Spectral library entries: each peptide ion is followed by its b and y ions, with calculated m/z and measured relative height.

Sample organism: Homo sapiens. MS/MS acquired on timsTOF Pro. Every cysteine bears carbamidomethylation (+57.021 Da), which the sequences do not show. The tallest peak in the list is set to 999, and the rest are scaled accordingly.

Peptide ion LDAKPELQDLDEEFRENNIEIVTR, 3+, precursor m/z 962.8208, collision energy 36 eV
229.118 348 "b2";
300.155 460 "b3";
428.250 487 "b4";
488.319 478 "y4";
654.346 712 "b6";
695.875 556 "y11^2+";
767.430 261 "b7";
824.918 547 "y13^2+";
882.432 356 "y14^2+";
964.965 356 "b16^2+";
1021.987 434 "b17^2+";
1230.106 999 "y20^2+";
1496.712 417 "b13"

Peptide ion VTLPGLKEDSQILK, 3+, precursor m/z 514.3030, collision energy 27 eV
373.281 495 "y3";
537.314 554 "y9^2+";
565.824 999 "y10^2+";
588.372 495 "y5";
614.351 848 "y11^2+";
670.893 638 "y12^2+";
703.398 210 "y6";
721.417 109 "y13^2+";
832.441 403 "y7";
960.536 823 "y8"

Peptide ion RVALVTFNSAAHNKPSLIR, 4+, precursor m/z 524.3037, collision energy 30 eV
256.177 139 "b2";
288.203 170 "y2";
293.190 240 "y5^2+";
327.214 393 "b3";
401.287 84 "y3";
440.298 999 "b4";
451.266 136 "b8^2+";
482.788 167 "y8^2+";
488.319 326 "y4";
518.307 289 "y9^2+";
539.366 889 "b5";
553.825 248 "y10^2+";
585.372 927 "y5";
597.341 228 "y11^2+";
640.414 684 "b6";
654.363 329 "y12^2+";
713.467 407 "y6";
727.897 179 "y13^2+";
778.421 141 "y14^2+";
787.482 271 "b7";
827.510 260 "y7";
847.460 32 "b16^2+";
901.525 188 "b8";
964.569 159 "y8";
1035.606 40 "y9";
1059.595 64 "b10";
1106.643 130 "y10";
1130.632 124 "b11";
1307.718 64 "y12"